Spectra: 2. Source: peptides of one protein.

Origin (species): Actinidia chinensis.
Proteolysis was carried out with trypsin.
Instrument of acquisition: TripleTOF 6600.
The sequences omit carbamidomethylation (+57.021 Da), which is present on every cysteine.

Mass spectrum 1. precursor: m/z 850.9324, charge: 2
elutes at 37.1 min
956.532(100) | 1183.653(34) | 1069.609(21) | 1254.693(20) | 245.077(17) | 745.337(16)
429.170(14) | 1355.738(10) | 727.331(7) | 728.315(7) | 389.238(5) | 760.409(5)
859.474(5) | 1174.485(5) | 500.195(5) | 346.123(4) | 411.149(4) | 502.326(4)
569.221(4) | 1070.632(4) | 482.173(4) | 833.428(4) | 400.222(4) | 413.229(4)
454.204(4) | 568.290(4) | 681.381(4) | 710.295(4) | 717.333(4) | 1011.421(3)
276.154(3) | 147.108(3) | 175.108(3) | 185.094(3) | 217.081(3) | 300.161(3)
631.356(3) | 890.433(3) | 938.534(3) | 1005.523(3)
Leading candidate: DETTANLPVEELIEK - very high, 99%
Matched peaks:
956.532(100) "y8" | 1183.653(34) "y10" | 1069.609(21) "y9" | 1254.693(20) "y11" | 245.077(17) "b2" | 745.337(16) "b7"
429.170(14) "unassigned" | 1355.738(10) "y12" | 727.331(7) "b7-H2O" | 728.315(7) "b7-NH3" | 389.238(5) "y3" | 760.409(5) "y6"
859.474(5) "y7" | 1174.485(5) "unassigned" | 500.195(5) "b5-H2O" | 346.123(4) "b3" | 411.149(4) "unassigned" | 502.326(4) "y4"
569.221(4) "unassigned" | 1070.632(4) "unassigned" | 482.173(4) "unassigned" | 833.428(4) "unassigned" | 400.222(4) "unassigned" | 413.229(4) "unassigned"
454.204(4) "unassigned" | 568.290(4) "unassigned" | 681.381(4) "PVEELI internal" | 710.295(4) "unassigned" | 717.333(4) "unassigned" | 1011.421(3) "unassigned"
276.154(3) "y2" | 147.108(3) "unassigned" | 175.108(3) "unassigned" | 185.094(3) "unassigned" | 217.081(3) "a2" | 300.161(3) "unassigned"
631.356(3) "y5" | 890.433(3) "unassigned" | 938.534(3) "unassigned" | 1005.523(3) "unassigned"

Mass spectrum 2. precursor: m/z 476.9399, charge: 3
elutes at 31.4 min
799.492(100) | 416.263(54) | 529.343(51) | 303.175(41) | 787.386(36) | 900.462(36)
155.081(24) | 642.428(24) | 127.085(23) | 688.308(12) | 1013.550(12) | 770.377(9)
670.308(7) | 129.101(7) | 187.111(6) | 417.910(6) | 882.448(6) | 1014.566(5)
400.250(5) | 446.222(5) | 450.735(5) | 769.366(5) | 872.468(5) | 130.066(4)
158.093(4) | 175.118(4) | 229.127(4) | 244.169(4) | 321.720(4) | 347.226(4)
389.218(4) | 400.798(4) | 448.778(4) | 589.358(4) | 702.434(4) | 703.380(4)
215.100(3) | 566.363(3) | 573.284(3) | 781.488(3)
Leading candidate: DVDKETVILLGAR - very high, 99%
Matched peaks:
799.492(100) "unassigned" | 416.263(54) "y4" | 529.343(51) "y5" | 303.175(41) "y3" | 787.386(36) "b7" | 900.462(36) "b8"
155.081(24) "unassigned" | 642.428(24) "y6" | 127.085(23) "unassigned" | 688.308(12) "b6" | 1013.550(12) "b9" | 770.377(9) "unassigned"
670.308(7) "b6-H2O" | 129.101(7) "unassigned" | 187.111(6) "a2" | 417.910(6) "unassigned" | 882.448(6) "b8-H2O" | 1014.566(5) "unassigned"
400.250(5) "unassigned" | 446.222(5) "unassigned" | 450.735(5) "b8(2+)" | 769.366(5) "b7-H2O" | 872.468(5) "a8" | 130.066(4) "unassigned"
158.093(4) "y1-NH3" | 175.118(4) "y1" | 229.127(4) "y2-NH3" | 244.169(4) "unassigned" | 321.720(4) "y6(2+)" | 347.226(4) "unassigned"
389.218(4) "unassigned" | 400.798(4) "unassigned" | 448.778(4) "unassigned" | 589.358(4) "unassigned" | 702.434(4) "unassigned" | 703.380(4) "unassigned"
215.100(3) "b2" | 566.363(3) "unassigned" | 573.284(3) "unassigned" | 781.488(3) "unassigned"

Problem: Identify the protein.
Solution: Plasma membrane ATPase (CEY00_Acc26895, A0A2R6PVR0).

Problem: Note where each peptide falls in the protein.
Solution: DVDKETVILLGAR (288-300), DETTANLPVEELIEK (479-493).

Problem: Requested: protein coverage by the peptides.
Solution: They cover 3% of the protein, 28 of its 938 residues.